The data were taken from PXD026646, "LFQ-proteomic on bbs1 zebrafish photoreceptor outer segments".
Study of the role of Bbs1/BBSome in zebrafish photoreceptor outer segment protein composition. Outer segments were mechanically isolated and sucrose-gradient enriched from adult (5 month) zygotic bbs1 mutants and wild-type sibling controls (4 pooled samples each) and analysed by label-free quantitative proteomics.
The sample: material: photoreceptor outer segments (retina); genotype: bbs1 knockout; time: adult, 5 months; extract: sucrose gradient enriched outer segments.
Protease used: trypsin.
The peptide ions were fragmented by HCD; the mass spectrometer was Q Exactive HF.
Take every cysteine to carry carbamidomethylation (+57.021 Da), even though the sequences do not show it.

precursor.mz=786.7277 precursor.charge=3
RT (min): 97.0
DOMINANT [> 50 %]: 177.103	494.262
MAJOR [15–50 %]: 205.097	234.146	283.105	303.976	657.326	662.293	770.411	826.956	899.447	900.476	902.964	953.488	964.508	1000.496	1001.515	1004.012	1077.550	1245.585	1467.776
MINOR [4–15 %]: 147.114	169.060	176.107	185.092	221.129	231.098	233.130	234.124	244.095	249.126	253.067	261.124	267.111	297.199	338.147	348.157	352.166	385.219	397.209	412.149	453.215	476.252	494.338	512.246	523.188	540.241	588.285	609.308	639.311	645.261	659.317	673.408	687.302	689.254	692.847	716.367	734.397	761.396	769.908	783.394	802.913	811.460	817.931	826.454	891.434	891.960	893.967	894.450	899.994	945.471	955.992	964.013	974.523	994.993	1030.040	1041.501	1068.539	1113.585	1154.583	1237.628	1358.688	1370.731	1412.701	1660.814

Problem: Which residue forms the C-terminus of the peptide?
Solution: K, that is, lysine.

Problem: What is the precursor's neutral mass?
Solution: 2357.161 Da = 3 × (m/z − 1.00728).

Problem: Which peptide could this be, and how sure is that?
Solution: GFFTTAEHPSGILTELYPYSK
Confidence in the match: confident

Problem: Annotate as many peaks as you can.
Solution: 147.114: y1 | 177.103: a2 | 185.092: int. PS | 205.097: b2 | 221.129: int. FT-CO | 231.098: int. TE | 233.130: int. YP-CO | 234.146: y2 | 249.126: int. FT | 261.124: int. YP | 267.111: int. EH | 338.147: int. AEH | 348.157: int. PYS | 352.166: b3 | 397.209: y3 | 453.215: b4 | 476.252: y4-H2O | 494.262: y4 | 639.311: y5-H2O | 657.326: y5 | 734.397: y13++ | 770.411: y6 | 802.913: y14++ | 893.967: y16-H2O++ | 894.450: y16-NH3++ | 899.447: y7 | 902.964: y16++ | 953.488: y17++ | 994.993: y18-H2O++ | 1000.496: y8 | 1004.012: y18++ | 1068.539: y19-H2O++ | 1077.550: y19++ | 1113.585: y9 | 1245.585: b12 | 1358.688: b13 | 1370.731: y12 | 1467.776: y13

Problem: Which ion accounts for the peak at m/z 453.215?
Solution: Identity of m/z 453.215: b4 - the first 4 residues (GFFT), charge 1+.

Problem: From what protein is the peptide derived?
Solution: Neural cell adhesion molecule L1 (nfasca, A0AB32U331), residues 901 to 921.